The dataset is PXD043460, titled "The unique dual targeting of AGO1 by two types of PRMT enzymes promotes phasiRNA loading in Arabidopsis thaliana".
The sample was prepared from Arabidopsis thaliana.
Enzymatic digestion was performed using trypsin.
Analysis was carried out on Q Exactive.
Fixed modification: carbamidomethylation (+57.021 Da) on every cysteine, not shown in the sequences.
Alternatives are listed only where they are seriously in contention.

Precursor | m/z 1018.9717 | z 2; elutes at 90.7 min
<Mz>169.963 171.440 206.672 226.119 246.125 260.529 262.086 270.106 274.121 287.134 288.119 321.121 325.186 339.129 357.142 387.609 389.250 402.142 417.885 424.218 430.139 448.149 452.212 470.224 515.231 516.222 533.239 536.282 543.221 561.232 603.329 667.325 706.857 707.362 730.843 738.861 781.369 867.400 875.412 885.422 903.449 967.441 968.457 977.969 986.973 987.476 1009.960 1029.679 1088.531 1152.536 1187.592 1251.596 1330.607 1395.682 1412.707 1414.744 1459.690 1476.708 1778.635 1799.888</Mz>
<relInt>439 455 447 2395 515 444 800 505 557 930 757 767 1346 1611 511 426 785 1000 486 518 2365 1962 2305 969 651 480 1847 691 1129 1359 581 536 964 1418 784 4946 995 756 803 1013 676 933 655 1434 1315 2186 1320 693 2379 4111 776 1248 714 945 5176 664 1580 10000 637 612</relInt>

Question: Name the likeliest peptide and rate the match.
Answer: EGTCLPQVGQWNMM(+15.99)NKK, good, 90%; alternatively EGTCLPQVGQWNM(+15.99)MNKK, speculative, 5%
These differ only in where the modification sits.

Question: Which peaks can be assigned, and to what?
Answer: 389.250: y3+ | 536.282: y4+ | 667.325: y5+ | 781.369: y6+ | 967.441: y7+ | 1152.536: y9+ | 1251.596: y10+ | 1476.708: y12+ | 738.861: y12++ | 875.412: y14++ | 288.119: b3+ | 448.149: b4+ | 561.232: b5+ | 885.422: b8+ | 603.329: y5-CH4SO+ | 903.449: y7-CH4SO+ | 1088.531: y9-CH4SO+ | 1187.592: y10-CH4SO+ | 1412.707: y12-CH4SO+ | 1459.690: y12-NH3+ | 706.857: y12-CH4SO++ | 270.106: b3-H2O+ | 430.139: b4-H2O+ | 543.221: b5-H2O+ | 867.400: b8-H2O+ | 533.239: a5+ | 986.973: precursor-CH4SO++ | 1009.960: precursor-H2O++ | 226.119: int PQ | 246.125: int CL-CO | 262.086: int TC | 274.121: int CL | 325.186: int PQV | 707.362: y12-CH4SO++ M+1 | 987.476: precursor-CH4SO++ M+1

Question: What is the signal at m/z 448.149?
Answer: At m/z 448.149: b4+, corresponding to the first 4 residues (EGTC), charge 1+.